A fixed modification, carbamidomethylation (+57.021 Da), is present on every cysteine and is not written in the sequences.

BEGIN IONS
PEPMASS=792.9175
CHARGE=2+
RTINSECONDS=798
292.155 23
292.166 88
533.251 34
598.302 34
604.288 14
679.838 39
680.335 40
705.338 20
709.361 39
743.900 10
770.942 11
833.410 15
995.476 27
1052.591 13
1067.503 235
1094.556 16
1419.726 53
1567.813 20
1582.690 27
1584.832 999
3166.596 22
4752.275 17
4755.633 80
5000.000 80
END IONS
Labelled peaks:
533.251  y4
604.288  y5 +A
705.338  y6 +T
1067.503  y9 +PHQ
598.302  y10++ +K
679.838  y11++ +Y
1052.591  b9
1584.832  precursor
680.335  y11++ iso1
Putative peptide: LLYKPHQTAPCTR, 0.99
Modifications: only the fixed ones; Chemical formula: C70H113N21O19S; Precursor error: -2.4 ppm; Backbone bonds with an ion: 6 of 12; Measured neutral mass: 1583.820 Da

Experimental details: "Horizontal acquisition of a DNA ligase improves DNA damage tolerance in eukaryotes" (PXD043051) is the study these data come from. Sample source (organism): Adineta vaga. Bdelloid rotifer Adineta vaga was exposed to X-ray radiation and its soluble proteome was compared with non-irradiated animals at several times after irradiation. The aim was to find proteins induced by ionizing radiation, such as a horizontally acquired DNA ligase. Experimental condition: material: whole animal soluble protein extract. The protease used was trypsin. Data acquired on timsTOF Pro.